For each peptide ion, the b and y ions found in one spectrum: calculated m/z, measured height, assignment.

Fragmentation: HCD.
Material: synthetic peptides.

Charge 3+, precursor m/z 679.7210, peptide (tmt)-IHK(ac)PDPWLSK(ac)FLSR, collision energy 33
175.119  3 <y1>
262.151  6 <y2>
325.713  50 <b3 2+>
343.254  8 <b1>
374.239  3 <b4 2+>
375.235  5 <y3>
390.224  1 <y6 2+>
431.753  100 <b5 2+>
446.766  2 <y7 2+>
480.313  20 <b2>
522.303  11 <y4>
539.806  1 <y8 2+>
573.319  15 <b7 2+>
588.332  30 <y9 2+>
629.861  8 <b8 2+>
650.419  37 <b3>
673.377  2 <b9 2+>
692.409  8 <y5>
694.372  5 <y11 2+>
758.430  1 <b10 2+>
779.441  42 <y6>
862.498  24 <b5>
892.525  33 <y7>
1078.604  8 <y8>
1145.630  1 <b7>
1175.657  32 <y9>
1290.684  2 <y10>
1387.737  4 <y11>

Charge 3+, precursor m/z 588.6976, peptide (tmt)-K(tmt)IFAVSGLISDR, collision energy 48
175.119  100 <y1>
290.146  5 <y2>
294.218  45 <b1 2+>
350.760  38 <b2 2+>
377.178  11 <y3>
424.294  62 <b3 2+>
459.812  48 <b4 2+>
490.262  8 <y4>
509.347  26 <b5 2+>
552.863  22 <b6 2+>
581.373  23 <b7 2+>
587.428  15 <b1>
603.346  3 <y5>
637.915  2 <b8 2+>
660.367  10 <y6>
700.512  4 <b2>
747.400  17 <y7>
846.468  7 <y8>
917.505  8 <y9>
918.618  4 <b4>
1064.573  7 <y10>
1104.718  2 <b6>
1161.740  3 <b7>
1177.658  5 <y11>

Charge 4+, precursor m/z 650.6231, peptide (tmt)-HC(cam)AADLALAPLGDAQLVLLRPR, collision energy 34
264.134  3 <b2 2+>
272.172  3 <y2>
299.652  7 <b3 2+>
335.171  4 <b4 2+>
367.229  3 <b1>
392.684  73 <b5 2+>
449.226  44 <b6 2+>
483.296  15 <y13 3+>
484.745  49 <b7 2+>
506.975  1 <y14 3+>
527.260  2 <b2>
533.348  18 <y9 2+>
541.287  4 <b8 2+>
576.805  1 <b9 2+>
590.862  2 <y10 2+>
598.297  2 <b3>
619.372  17 <y11 2+>
654.441  1 <y5>
669.334  2 <b4>
675.914  11 <y12 2+>
724.441  100 <y13 2+>
753.509  1 <y6>
759.959  29 <y14 2+>
784.361  16 <b5>
816.501  20 <y15 2+>
852.020  10 <y16 2+>
897.445  4 <b6>
908.562  2 <y17 2+>
966.075  1 <y18 2+>
968.482  11 <b7>
1081.566  3 <b8>
1152.603  2 <b9>

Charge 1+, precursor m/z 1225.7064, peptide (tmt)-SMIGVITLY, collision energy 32
317.202  10 <b1>
448.243  36 <b2>
561.327  33 <b3>
618.348  67 <b4>
717.417  100 <b5>
830.501  61 <b6>
931.548  50 <b7>
1044.632  13 <b8>

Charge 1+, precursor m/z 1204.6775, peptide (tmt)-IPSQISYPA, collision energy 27
187.108  2 <y2>
343.254  40 <b1>
350.171  1 <y3>
440.307  2 <b2>
527.339  5 <b3>
655.398  22 <b4>
768.482  37 <b5>
855.514  38 <b6>
862.430  26 <y8>
1018.577  100 <b7>
1115.630  3 <b8>